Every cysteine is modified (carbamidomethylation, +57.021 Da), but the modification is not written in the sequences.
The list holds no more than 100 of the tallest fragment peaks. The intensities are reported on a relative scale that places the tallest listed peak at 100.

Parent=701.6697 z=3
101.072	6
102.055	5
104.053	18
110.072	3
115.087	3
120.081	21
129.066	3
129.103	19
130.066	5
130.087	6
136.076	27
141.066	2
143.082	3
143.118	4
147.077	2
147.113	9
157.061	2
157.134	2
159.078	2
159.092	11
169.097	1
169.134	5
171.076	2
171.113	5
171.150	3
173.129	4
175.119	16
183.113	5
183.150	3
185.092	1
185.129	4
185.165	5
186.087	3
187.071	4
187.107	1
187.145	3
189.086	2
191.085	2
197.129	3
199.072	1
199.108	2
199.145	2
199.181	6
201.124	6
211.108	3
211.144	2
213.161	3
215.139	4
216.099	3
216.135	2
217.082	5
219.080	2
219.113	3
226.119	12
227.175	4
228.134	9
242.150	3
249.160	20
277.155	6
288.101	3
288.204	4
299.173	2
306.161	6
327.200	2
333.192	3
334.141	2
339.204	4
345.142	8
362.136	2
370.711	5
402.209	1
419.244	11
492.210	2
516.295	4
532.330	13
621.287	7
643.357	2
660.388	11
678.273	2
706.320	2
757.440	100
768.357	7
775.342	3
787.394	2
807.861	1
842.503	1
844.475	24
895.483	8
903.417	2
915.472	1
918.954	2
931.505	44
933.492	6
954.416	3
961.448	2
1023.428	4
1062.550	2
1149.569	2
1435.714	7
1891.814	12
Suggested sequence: IYSEQFADSMSSPQIIMR
Certainty: secure, 99%
Modified residues: none
Molecular formula: C91H143N23O30S2
Share of listed intensity explained: 64%
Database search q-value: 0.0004
Protein match: dolichyl-diphosphooligosaccharide--protein glycotransferase (Tb05.28F8.500, Q57W35)
Position in protein: 554-571
Measured neutral mass: 2101.987 Da
Fragment ions: 757.440 y6, 931.505 y8, 136.076 imm. Y, 844.475 y7, 120.081 imm. F, 249.160 a2, 104.053 imm. M, 175.119 y1, 532.330 y4, 226.119 internal-PQ, 419.244 y3, 660.388 y5, 345.142 internal-SEQ, 768.357 b6, 621.287 b5, 101.072 imm. Q, 306.161 y2, 277.155 b2, 199.181 internal-II-CO, 102.055 imm. E, 370.711 y6-NH3++, 217.082 internal-SE, 339.204 internal-PQI, 187.071 internal-AD, 227.175 internal-II, 954.416 b8, 219.113 internal-FA, 242.150 internal-QI, 191.085 internal-SM-CO, 643.357 y5-NH3, 159.078 internal-AD-CO, 189.086 internal-SE-CO, 492.210 internal-SEQF, 334.141 internal-FAD, 1149.569 y10, 219.080 internal-SM, 1062.550 y9, 185.092 internal-SP, 199.072 internal-SE-H2O

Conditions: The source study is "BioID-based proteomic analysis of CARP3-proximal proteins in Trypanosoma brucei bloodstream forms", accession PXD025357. The origin of the sample is Trypanosoma brucei. Experimental condition: material: cells; time: bloodstream form. Peptides were generated by digestion with trypsin. For these measurements the instrument was Q Exactive. Where isotope peaks gave a fragment's charge, it was converted to its singly charged m/z.